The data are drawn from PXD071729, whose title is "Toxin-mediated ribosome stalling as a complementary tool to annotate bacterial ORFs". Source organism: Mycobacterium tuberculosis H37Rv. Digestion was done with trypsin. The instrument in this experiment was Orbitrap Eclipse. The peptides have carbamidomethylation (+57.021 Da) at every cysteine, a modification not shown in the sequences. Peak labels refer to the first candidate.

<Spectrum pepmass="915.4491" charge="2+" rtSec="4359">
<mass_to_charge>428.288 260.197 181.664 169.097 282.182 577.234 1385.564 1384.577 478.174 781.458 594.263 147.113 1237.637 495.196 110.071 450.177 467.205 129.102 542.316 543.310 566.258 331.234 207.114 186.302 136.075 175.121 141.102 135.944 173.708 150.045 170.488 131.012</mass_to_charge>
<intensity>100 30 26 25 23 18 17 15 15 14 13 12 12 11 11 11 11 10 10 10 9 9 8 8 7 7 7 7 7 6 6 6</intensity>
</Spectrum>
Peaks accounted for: 147.113 = y1 +K; 260.197 = y2 +L; 331.234 = y3 +A; 428.288 = y4 +P; 543.310 = y5 +D; 495.196 = b4; 594.263 = b5 +V; 129.102 = y1-H2O; 577.234 = b5-NH3; 141.102 = int PA-CO; 169.097 = int PA; 282.182 = int PAL; 110.071 = imm. H; 136.075 = imm. Y
Top candidate: QDNHVCTLGYVDPALK (prob. 0.90)
PTMs: only the fixed ones
Monoisotopic mass: 1828.8778 Da
Share of listed intensity explained: 60%
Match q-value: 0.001
Species: Mycobacterium tuberculosis
Observed mass: 1828.884 Da
Order not fixed by the main ion series: Q1-H4, C6-V11